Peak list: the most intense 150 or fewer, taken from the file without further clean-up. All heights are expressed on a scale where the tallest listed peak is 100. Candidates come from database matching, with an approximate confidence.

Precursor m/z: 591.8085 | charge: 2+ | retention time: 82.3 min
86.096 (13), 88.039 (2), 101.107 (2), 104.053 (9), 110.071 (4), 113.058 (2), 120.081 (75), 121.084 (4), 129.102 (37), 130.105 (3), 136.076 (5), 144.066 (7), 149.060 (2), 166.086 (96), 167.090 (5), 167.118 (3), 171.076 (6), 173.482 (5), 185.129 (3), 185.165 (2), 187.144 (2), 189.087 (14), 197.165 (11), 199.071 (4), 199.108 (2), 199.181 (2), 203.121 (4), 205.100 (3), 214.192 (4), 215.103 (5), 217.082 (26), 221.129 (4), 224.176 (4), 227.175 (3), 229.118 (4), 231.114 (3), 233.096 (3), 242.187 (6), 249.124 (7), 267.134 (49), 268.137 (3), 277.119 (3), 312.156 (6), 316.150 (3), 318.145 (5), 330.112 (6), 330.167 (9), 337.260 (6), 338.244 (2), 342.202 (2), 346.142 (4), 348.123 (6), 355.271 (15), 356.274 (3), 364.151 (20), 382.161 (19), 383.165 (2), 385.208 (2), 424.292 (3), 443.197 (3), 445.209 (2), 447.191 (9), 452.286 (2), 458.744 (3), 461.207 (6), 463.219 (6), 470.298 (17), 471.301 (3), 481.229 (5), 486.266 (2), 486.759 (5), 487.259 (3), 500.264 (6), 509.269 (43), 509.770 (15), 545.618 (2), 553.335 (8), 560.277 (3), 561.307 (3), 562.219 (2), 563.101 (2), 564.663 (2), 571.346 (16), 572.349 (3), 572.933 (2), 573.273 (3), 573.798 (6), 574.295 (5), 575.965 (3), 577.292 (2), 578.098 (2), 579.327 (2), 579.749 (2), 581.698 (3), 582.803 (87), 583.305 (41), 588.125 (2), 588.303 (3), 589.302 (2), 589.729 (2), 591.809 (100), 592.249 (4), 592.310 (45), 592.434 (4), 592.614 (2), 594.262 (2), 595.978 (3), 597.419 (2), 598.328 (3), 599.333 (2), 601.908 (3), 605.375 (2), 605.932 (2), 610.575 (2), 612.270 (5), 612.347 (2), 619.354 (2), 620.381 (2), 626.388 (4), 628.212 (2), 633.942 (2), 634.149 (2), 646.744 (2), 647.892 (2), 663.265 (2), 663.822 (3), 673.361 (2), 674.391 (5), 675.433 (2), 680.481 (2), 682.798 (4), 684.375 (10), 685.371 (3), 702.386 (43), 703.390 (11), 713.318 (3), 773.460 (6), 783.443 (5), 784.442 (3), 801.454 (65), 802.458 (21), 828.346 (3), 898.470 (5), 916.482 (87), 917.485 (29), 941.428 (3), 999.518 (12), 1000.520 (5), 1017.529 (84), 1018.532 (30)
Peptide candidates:
#1 KLLDTMVDTF | confident, 99%
Mods: none
Calculated monoisotopic mass: 1181.6002 Da
Protein match: Polyamine-modulated factor 1 (PMF1, Q6P1K2)
Organism: Homo sapiens
Precursor neutral mass: 1181.602 Da
What each peak is:
86.096: immonium L/I
88.039: immonium D
101.107: a1
104.053: immonium M
120.081: immonium F
121.084: immonium F iso1
166.086: y1
167.090: y1 iso1
189.087: DT-CO internal
199.071: DT-H2O internal
199.181: LL-CO internal
203.121: MV-CO internal
205.100: TM-CO internal
214.192: a2
215.103: VD internal
217.082: DT internal
224.176: b2-H2O
227.175: LL internal
229.118: LD internal
231.114: MV internal
233.096: TM internal
242.187: b2
249.124: y2-H2O
267.134: y2
268.137: y2 iso1
312.156: LDT-H2O internal
316.150: VDT internal
330.112: DTM-H2O internal
330.167: LDT internal
337.260: b3-H2O
338.244: b3-NH3
342.202: LLD internal
346.142: MVD internal
348.123: DTM internal
355.271: b3
356.274: b3 iso1
364.151: y3-H2O
382.161: y3
383.165: y3 iso1
447.191: DTMV internal
452.286: b4-H2O
458.744: b8++
461.207: LDTM internal
463.219: y4-H2O
470.298: b4
471.301: b4 iso1
481.229: y4
500.264: b9-H2O++
509.269: b9++
509.770: b9++ iso1
553.335: b5-H2O
571.346: b5
572.349: b5 iso1
582.803: precursor-H2O++
583.305: precursor-H2O++ iso1
591.809: precursor++
592.310: precursor++ iso1
594.262: y5-H2O
612.270: y5
674.391: a6
684.375: b6-H2O
702.386: b6
703.390: b6 iso1
713.318: y6
773.460: a7
783.443: b7-H2O
784.442: b7-H2O iso1
801.454: b7
802.458: b7 iso1
828.346: y7
898.470: b8-H2O
916.482: b8
917.485: b8 iso1
941.428: y8
999.518: b9-H2O
1000.520: b9-H2O iso1
1017.529: b9
1018.532: b9 iso1

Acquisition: Source organism: Homo sapiens. Experimental condition: run type: fraction series; strain: SK-N-MC expressing HLA-A*02:01; material: cells; health: Ewing sarcoma; treatment: interferon gamma; dose: 100 IU/mL; time: 24 h; extract: HLA class I peptides (bb7.2 immunoprecipitation); fraction: 7. No protease was added before measurement. Fragmentation was carried out by HCD, with Orbitrap Fusion as the instrument.